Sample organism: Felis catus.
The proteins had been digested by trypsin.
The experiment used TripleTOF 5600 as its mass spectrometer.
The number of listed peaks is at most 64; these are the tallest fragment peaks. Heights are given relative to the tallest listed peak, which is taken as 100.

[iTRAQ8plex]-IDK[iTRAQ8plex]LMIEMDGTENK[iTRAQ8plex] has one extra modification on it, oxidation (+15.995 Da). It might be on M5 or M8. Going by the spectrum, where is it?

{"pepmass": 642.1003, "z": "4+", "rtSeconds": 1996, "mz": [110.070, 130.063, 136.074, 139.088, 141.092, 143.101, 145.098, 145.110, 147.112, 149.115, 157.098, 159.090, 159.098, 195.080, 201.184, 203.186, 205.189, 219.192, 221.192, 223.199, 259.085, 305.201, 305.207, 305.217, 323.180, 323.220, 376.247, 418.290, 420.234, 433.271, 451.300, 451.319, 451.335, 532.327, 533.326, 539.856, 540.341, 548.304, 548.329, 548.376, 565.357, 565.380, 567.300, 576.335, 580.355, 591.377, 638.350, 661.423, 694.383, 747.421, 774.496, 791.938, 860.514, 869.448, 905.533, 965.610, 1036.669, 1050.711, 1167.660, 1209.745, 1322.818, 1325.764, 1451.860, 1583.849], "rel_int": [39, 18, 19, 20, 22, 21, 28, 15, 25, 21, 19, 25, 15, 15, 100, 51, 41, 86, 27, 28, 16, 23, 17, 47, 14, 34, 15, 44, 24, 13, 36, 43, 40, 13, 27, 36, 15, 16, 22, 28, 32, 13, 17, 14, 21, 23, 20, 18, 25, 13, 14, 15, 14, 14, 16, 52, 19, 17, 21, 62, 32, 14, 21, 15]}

The peptide is [iTRAQ8plex]-IDK[iTRAQ8plex]LMIEM[Oxidation]DGTENK[iTRAQ8plex], with the modification on M8. When tested against b5 at 1209.745, b6 at 1322.818 and b7 at 1451.860, the placement at M8 holds and the placement at M5 does not.

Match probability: 99%
Ion assignments:
m/z 1209.745: b5
m/z 965.610: b3
m/z 418.290: b1
m/z 451.319: y1
m/z 539.856: b4²⁺
m/z 565.357: y2
m/z 1322.818: b6
m/z 533.326: b2
m/z 548.329: y2-NH3
m/z 1451.860: b7